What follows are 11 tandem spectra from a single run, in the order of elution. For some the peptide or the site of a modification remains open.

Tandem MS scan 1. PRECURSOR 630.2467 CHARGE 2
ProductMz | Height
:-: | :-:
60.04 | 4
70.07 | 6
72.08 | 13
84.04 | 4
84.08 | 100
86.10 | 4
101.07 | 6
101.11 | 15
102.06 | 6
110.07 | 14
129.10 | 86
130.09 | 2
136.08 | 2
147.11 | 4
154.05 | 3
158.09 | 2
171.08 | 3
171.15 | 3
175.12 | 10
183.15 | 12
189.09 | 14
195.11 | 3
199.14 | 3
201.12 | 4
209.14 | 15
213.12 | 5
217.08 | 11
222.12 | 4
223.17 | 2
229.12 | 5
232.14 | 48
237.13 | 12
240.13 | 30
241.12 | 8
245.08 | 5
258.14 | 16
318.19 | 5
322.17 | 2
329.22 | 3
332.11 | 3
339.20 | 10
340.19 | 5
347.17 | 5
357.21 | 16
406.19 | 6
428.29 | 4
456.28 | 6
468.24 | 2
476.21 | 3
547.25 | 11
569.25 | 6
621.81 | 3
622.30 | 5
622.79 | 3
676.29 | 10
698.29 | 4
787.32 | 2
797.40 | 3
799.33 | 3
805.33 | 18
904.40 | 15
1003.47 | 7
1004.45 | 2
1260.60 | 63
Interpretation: SEDETEYGC[Propionamide]R
Reliability: 0.90
Species: Homo sapiens
Measured neutral mass: 1258.479 Da
Ions assigned: a1 at 60.04, imm E-H2O at 84.04, imm E at 102.06, imm Y at 136.08, y1-NH3 at 158.09, y1 at 175.12, a2 at 189.09, b2 at 217.08, b3 at 332.11, y3 at 406.19, y4 at 569.25, y5 at 698.29, y6 at 799.33

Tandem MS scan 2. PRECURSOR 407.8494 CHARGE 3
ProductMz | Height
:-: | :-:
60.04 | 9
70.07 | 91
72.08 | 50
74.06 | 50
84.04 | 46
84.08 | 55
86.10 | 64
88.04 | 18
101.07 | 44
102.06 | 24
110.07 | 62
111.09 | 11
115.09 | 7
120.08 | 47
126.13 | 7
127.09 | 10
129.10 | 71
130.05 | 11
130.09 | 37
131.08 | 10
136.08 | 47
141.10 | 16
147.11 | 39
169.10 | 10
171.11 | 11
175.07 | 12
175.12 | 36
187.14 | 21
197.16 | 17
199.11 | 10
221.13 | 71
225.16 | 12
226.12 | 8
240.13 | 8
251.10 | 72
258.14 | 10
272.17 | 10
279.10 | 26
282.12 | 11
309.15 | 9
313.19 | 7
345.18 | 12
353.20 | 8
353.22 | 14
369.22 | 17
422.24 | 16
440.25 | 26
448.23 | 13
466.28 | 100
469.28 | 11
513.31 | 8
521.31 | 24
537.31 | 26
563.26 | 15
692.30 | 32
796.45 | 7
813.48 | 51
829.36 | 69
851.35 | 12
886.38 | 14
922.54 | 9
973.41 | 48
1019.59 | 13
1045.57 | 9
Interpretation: TFSGHEDC[Propionamide]VR
Reliability: 0.99
Species: Homo sapiens
Measured neutral mass: 1220.526 Da
Ions assigned: imm S at 60.04, imm V at 72.08, a1 at 74.06, imm E-H2O at 84.04, imm D at 88.04, imm E at 102.06, imm H at 110.07, imm F at 120.08, y1 at 175.12, a2 at 221.13, internal-SGH at 282.12, y3 at 448.23, y4 at 563.26, y5 at 692.30, y6 at 829.36, y7 at 886.38, y8 at 973.41

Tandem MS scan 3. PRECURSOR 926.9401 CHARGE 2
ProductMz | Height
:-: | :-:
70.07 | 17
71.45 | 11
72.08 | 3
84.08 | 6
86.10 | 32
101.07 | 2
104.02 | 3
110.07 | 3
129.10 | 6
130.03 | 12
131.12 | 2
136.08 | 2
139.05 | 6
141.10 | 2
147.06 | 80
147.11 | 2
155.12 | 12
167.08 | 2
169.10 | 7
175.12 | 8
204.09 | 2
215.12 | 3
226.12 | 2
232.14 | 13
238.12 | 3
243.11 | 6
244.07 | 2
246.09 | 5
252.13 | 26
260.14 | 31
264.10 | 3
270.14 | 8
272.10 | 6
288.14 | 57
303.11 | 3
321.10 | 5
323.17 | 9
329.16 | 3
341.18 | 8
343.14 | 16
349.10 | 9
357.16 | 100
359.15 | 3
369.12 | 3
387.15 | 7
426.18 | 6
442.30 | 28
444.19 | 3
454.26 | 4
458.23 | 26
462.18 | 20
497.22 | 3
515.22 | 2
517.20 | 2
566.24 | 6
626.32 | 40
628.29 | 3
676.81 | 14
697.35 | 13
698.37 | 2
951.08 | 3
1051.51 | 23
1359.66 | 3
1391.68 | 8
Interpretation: LC[Propionamide]C[Propionamide]PATAPQEAPAPEGR
Reliability: 0.99
Species: Homo sapiens
Measured neutral mass: 1851.866 Da
Ions assigned: imm P at 70.07, imm L/I at 86.10, imm Q at 101.07, y1 at 175.12, y2 at 232.14, internal-PAT-H2O at 252.13, a2 at 260.14, internal-PAT at 270.14, b2 at 288.14, internal-PATA at 341.18, internal-C[Propionamide]PA at 343.14, internal-C[Propionamide]PAT at 444.19, y4 at 458.23, b3 at 462.18, y6 at 626.32, y7 at 697.35, y10 at 1051.51, y14 at 1391.68

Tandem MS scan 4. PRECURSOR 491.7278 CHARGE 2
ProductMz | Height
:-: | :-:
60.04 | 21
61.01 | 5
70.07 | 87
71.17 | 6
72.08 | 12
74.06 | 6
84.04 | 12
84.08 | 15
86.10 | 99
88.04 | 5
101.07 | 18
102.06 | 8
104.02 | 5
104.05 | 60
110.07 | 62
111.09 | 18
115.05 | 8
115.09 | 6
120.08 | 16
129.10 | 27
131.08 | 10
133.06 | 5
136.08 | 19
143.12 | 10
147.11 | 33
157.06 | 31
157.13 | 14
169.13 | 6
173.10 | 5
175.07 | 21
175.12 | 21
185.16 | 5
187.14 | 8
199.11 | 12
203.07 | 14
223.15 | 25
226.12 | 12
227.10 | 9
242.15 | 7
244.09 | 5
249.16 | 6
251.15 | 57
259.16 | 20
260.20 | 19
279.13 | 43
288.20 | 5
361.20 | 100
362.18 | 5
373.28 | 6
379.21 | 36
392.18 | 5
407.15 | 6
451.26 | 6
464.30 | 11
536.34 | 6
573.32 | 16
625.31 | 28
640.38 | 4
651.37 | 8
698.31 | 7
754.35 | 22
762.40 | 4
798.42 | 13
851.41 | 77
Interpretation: MPEC[Propionamide]YIR
Reliability: 0.99
Species: Homo sapiens
Measured neutral mass: 981.441 Da
Ions assigned: imm P at 70.07, imm E-H2O at 84.04, imm L/I at 86.10, imm E at 102.06, imm M at 104.05, imm Y at 136.08, y1 at 175.12, y2 at 288.20, y3 at 451.26, y4 at 625.31, y5 at 754.35, y6 at 851.41

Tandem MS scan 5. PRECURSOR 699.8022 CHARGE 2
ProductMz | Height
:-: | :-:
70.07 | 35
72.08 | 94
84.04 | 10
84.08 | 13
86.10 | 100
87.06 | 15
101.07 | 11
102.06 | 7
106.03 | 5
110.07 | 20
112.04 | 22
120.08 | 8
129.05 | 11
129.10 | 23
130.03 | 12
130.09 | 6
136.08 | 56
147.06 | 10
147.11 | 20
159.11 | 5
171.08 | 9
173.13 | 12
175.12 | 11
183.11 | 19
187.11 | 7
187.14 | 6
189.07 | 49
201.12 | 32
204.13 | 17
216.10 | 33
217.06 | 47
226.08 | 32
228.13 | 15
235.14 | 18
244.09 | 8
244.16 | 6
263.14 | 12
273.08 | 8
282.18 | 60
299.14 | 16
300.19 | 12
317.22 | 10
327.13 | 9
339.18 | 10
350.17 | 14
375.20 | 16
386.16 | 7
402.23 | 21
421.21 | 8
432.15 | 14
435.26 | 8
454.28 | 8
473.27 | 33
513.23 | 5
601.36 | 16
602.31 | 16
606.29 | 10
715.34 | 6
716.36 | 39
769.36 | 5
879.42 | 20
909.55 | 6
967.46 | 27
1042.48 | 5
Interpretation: [Acetyl]-C[Propionamide]NTPTYC[Propionamide]DLGK
Reliability: 0.99
Species: Homo sapiens
Measured neutral mass: 1397.590 Da
Ions assigned: imm P at 70.07, imm K-NH3 at 84.08, imm L/I at 86.10, imm N at 87.06, y1-H2O at 129.10, y1-NH3 at 130.09, imm Y at 136.08, y1 at 147.11, y2-NH3 at 187.11, a1 at 189.07, y2 at 204.13, b1 at 217.06, y3-NH3 at 300.19, y3 at 317.22, b3 at 432.15, y5 at 606.29, y6 at 769.36, y8 at 967.46

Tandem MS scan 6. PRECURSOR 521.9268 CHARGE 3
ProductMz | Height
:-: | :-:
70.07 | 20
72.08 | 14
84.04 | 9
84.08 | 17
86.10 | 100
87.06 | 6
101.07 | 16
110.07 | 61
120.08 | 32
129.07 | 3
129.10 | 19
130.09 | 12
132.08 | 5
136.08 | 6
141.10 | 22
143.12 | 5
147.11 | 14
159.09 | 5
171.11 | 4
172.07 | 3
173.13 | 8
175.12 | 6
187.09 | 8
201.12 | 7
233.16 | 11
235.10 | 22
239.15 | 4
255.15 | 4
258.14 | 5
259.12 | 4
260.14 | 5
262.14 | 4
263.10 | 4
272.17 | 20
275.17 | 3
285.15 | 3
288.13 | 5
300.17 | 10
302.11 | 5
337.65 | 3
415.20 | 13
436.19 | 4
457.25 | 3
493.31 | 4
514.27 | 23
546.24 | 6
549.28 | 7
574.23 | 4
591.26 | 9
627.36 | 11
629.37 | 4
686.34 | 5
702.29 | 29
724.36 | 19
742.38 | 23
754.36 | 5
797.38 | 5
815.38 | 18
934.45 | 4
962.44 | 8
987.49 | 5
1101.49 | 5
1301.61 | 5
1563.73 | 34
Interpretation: VRPGFC[Propionamide]FHLC[Propionamide]SR
Reliability: 0.90
Species: Homo sapiens
Measured neutral mass: 1562.759 Da
Ions assigned: imm P at 70.07, imm V at 72.08, imm L/I at 86.10, imm H at 110.07, b2-NH3++ at 120.08, y1 at 175.12, b2-NH3 at 239.15, y3 at 436.19, y4 at 549.28, y5 at 686.34
Further peaks fit a co-eluting peptide: HPDSHQLFIGNLPHEVDK [z=4] - y1 at 147.11, y2 at 262.14, b6 at 702.29, y6 at 724.36, b7 at 815.38, b8 at 962.44

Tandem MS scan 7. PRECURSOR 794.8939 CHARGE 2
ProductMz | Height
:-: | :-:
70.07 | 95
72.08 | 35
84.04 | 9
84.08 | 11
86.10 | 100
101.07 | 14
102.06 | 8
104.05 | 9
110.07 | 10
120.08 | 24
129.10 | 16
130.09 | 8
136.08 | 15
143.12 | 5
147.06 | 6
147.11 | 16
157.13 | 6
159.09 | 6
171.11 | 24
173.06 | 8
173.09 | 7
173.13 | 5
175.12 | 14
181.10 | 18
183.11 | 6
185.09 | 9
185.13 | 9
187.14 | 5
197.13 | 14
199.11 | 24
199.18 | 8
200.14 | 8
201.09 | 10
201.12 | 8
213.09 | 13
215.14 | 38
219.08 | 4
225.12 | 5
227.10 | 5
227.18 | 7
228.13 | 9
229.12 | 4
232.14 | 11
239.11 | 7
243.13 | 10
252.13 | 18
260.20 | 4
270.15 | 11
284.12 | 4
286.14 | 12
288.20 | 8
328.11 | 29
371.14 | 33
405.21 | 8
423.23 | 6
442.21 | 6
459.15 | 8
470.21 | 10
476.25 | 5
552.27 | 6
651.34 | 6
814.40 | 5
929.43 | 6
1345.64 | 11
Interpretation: [Gln->pyro-Glu]-QMQVLETC[Propionamide]VATVGR
Reliability: 0.60
Also possible: ELPTAFDYVEFTR via the M+1 peak (0.05); anything else (0.35)
The evidence is split between these peptides.
Measured neutral mass: 1587.773 Da
Ions assigned for the first candidate: imm V at 72.08, a1 at 84.04, imm L/I at 86.10, imm Q at 101.07, imm E at 102.06, imm M at 104.05, y1 at 175.12, y2 at 232.14, b3 at 371.14, a4 at 442.21, b4 at 470.21

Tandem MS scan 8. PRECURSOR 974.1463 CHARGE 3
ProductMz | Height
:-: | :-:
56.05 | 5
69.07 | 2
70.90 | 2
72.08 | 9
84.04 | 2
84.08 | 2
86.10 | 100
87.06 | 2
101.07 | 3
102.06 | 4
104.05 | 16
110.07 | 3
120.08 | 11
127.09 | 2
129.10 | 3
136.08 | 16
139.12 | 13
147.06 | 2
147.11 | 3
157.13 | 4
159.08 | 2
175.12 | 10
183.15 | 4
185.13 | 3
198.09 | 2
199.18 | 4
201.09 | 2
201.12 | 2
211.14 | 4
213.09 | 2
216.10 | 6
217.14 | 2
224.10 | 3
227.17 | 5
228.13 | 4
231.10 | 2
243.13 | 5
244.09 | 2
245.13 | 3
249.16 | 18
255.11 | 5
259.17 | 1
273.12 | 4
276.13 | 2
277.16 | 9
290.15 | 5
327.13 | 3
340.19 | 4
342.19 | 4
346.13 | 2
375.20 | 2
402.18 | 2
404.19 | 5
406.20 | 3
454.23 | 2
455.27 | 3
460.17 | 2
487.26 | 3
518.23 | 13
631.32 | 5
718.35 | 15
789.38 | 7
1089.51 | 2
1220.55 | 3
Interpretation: YLENTEEPIMILLNTEDLASLNNDR
Reliability: 0.90
Species: Homo sapiens
Measured neutral mass: 2919.417 Da
Ions assigned: imm E-H2O at 84.04, imm L/I at 86.10, imm N at 87.06, imm E at 102.06, imm M at 104.05, imm Y at 136.08, internal-LA-CO at 157.13, internal-AS at 159.08, y1 at 175.12, internal-PI-CO at 183.15, internal-LA at 185.13, internal-NT-H2O at 198.09, internal-IL-CO at 199.18, internal-SL at 201.12, internal-PI at 211.14, internal-TE-H2O at 213.09, internal-NT at 216.10, internal-IM-CO at 217.14, internal-IL at 227.17, internal-LN at 228.13, internal-TE at 231.10, internal-LE at 243.13, internal-EN at 244.09, internal-IM at 245.13, a2 at 249.16, y2-NH3 at 273.12, b2 at 277.16, y2 at 290.15, internal-EPI at 340.19, internal-PIM at 342.19, internal-TED at 346.13, y3 at 404.19, b3 at 406.20, internal-PIMI at 455.27, internal-NTED at 460.17, y4 at 518.23, y5 at 631.32, y6 at 718.35, y7 at 789.38, b9 at 1089.51, b10 at 1220.55

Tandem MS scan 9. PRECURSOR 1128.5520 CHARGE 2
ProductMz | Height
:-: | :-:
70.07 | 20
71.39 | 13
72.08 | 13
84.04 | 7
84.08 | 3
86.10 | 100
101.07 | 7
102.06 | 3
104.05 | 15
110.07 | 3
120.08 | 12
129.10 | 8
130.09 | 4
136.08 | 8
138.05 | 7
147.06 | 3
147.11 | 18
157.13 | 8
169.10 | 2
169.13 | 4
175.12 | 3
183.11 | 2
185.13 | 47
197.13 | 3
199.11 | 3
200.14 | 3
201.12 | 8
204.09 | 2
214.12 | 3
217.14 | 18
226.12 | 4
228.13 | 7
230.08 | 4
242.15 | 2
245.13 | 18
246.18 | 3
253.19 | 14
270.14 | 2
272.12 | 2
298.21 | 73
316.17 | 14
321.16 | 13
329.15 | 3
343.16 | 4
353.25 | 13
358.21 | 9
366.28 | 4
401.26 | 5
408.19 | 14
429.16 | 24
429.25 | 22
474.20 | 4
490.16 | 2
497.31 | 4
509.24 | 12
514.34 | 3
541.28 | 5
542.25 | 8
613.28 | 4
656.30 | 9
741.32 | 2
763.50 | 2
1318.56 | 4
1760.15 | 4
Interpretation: LALMLNDMELVEDIFTSC[Propionamide]K
Reliability: 0.90
Species: Homo sapiens
Measured neutral mass: 2255.089 Da
Ions assigned: imm V at 72.08, imm E-H2O at 84.04, imm K-NH3 at 84.08, imm L/I at 86.10, imm E at 102.06, imm M at 104.05, imm F at 120.08, y1-H2O at 129.10, y1-NH3 at 130.09, y1 at 147.11, a2 at 157.13, b2 at 185.13, internal-LN-CO at 200.14, internal-LM-CO at 217.14, internal-LN at 228.13, internal-ND at 230.08, internal-LM at 245.13, b3 at 298.21, internal-ALM at 316.17, y2 at 321.16, internal-LND at 343.16, internal-LML at 358.21, a4 at 401.26, y3 at 408.19, b4 at 429.25, internal-MLND at 474.20, internal-NDME at 490.16, y4 at 509.24, y5 at 656.30

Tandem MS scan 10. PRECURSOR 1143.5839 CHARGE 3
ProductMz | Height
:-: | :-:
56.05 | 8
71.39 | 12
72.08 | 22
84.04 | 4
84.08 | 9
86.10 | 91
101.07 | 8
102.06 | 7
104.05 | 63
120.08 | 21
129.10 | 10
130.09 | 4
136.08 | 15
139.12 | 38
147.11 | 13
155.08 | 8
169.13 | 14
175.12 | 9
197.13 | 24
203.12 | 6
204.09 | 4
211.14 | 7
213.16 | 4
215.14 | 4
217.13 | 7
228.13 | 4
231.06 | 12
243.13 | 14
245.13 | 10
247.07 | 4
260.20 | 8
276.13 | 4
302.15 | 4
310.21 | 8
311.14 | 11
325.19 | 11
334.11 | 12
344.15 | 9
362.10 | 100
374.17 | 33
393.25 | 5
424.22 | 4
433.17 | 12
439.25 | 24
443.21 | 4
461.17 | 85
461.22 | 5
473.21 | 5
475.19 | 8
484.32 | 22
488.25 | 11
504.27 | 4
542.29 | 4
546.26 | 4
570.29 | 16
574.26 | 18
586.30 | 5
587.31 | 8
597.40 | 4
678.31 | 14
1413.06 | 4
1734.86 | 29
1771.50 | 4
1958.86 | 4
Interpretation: DDMVLPFEPVPVIEIPGFGNLSAVTIC[Propionamide]DELK
Reliability: 0.90
Species: Homo sapiens
Measured neutral mass: 3427.730 Da
Ions assigned: imm V at 72.08, imm E-H2O at 84.04, imm K-NH3 at 84.08, imm L/I at 86.10, imm E at 102.06, imm M at 104.05, imm F at 120.08, y1-H2O at 129.10, y1-NH3 at 130.09, y1 at 147.11, internal-PG at 155.08, internal-PV-CO at 169.13, internal-PV at 197.13, internal-LP at 211.14, internal-VL at 213.16, internal-TI at 215.14, internal-PF-CO at 217.13, internal-NL at 228.13, b2 at 231.06, internal-IE at 243.13, internal-PF at 245.13, internal-DM at 247.07, y2 at 260.20, internal-PGF at 302.15, internal-VLP at 310.21, a3 at 334.11, b3 at 362.10, internal-PFE at 374.17, internal-PVPV at 393.25, a4 at 433.17, internal-PVIE at 439.25, b4 at 461.17, internal-PGFGN at 473.21, internal-VTIC[Propionamide] at 488.25, y4 at 504.27, a5 at 546.26, internal-PFEPV at 570.29, b5 at 574.26, internal-PGFGNL at 586.30, y5 at 678.31, y16 at 1734.86

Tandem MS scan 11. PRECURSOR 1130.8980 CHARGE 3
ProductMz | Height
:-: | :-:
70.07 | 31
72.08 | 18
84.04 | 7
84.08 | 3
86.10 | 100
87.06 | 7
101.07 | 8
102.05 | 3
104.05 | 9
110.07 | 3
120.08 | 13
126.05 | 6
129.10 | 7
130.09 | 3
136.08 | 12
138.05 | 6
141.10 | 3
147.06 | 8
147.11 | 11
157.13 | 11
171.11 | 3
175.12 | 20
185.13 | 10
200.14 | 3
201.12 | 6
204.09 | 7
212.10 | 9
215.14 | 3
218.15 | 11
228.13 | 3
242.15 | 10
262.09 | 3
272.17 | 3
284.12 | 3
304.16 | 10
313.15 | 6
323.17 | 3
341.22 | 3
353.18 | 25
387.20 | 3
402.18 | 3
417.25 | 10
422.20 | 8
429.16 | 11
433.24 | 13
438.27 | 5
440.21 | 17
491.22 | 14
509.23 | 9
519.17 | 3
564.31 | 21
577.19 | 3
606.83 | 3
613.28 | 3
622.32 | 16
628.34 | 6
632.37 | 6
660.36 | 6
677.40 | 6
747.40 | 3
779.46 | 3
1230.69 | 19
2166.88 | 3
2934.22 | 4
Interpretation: AISC[Propionamide]MGQIIC[Propionamide]NLGDNLGSDLPNTLQIFLER
Reliability: 0.90
Species: Homo sapiens
Measured neutral mass: 3389.672 Da
Ions assigned: imm P at 70.07, imm E-H2O at 84.04, imm L/I at 86.10, imm N at 87.06, imm Q at 101.07, imm E at 102.05, imm M at 104.05, imm F at 120.08, a2 at 157.13, internal-LG at 171.11, y1 at 175.12, b2 at 185.13, internal-NL-CO at 200.14, internal-IS at 201.12, internal-PN at 212.10, internal-TL at 215.14, internal-NL at 228.13, internal-QI at 242.15, internal-SC[Propionamide] at 262.09, y2 at 304.16, internal-PNT at 313.15, internal-IC[Propionamide]N at 402.18, y3 at 417.25, internal-DLPN at 440.21, y4 at 564.31, y5 at 677.40, y10 at 1230.69

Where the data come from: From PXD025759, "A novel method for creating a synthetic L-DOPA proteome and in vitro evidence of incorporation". Sample source (organism): Homo sapiens. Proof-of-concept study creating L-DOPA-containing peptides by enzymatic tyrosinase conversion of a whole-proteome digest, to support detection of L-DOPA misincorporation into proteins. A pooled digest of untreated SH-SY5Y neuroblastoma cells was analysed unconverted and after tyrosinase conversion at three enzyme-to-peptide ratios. Proteolysis: trypsin. The spectra were recorded on Q Exactive.